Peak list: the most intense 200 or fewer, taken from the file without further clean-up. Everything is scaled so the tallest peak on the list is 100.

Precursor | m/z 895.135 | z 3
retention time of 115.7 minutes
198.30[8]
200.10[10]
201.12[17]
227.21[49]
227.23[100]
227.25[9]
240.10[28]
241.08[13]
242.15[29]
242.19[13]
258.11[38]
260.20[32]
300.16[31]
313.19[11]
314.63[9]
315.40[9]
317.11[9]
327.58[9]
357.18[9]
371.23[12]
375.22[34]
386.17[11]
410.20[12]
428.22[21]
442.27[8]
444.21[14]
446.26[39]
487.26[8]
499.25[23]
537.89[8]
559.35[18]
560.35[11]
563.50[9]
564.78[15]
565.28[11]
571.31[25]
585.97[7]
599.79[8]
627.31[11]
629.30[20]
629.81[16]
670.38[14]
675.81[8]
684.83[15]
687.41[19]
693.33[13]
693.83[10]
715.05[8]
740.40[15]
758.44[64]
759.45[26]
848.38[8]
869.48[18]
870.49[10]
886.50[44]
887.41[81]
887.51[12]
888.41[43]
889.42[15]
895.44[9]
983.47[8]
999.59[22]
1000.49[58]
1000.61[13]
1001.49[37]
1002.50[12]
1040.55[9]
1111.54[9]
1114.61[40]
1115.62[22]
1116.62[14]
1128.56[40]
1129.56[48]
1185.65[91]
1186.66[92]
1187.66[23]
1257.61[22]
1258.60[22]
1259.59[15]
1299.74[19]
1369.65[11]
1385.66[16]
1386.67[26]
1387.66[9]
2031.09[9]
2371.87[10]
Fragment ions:
- 200.10: int(QA)
- 240.10: int(QE-H2O)
- 242.15: int(LQ)
- 242.19: b2
- 258.11: int(QE)
- 260.20: y2
- 300.16: int(IAD)
- 313.19: int(QIA)
- 317.11: int(SND)
- 357.18: int(DLQ)
- 371.23: b3
- 375.22: y3
- 386.17: int(QEQ)
- 428.22: int(QIAD)
- 442.27: b4
- 444.21: b8++
- 446.26: y4
- 499.25: int(LQEQ)
- 559.35: y5
- 560.35: y5 M+1
- 564.78: b10++
- 565.28: b10++ M+1
- 571.31: b5
- 629.30: b11++
- 629.81: b11++ M+1
- 670.38: y6-NH3
- 687.41: y6
- 693.33: b12++
- 693.83: b12++ M+1
- 758.44: y7
- 759.45: y7 M+1
- 869.48: y8-NH3
- 870.49: y8-NH3 M+1
- 886.50: y8
- 887.41: b8
- 887.51: y8 M+1
- 888.41: b8 M+1
- 889.42: b8 M+2
- 983.47: b9-NH3
- 999.59: y9
- 1114.61: y10
- 1115.62: y10 M+1
- 1116.62: y10 M+2
- 1128.56: b10
- 1129.56: b10 M+1
- 1185.65: y11
- 1186.66: y11 M+1
- 1187.66: y11 M+2
- 1257.61: b11
- 1258.60: b11 M+1
- 1385.66: b12
- 1386.67: b12 M+1
Possible peptides:
#1 KLEAESNDLQEQIADLQAQIADLK | 99%
Molecular formula: C114H191N31O43; Intensity explained: 71%; Bond coverage: 18 of 23; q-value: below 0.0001; Protein: Myosin-11a isoform X1 (myh11a, A0A8M9QFE6); Protein positions: 1066-1089; Precursor neutral mass: 2682.383 Da

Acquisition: In terms of species, the sample is from Danio rerio. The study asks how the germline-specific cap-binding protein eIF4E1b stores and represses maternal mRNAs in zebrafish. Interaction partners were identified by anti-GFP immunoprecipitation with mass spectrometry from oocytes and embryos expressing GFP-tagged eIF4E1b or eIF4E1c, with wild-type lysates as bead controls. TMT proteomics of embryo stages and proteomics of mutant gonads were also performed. Protein digestion was performed with trypsin. The data were collected using HCD fragmentation.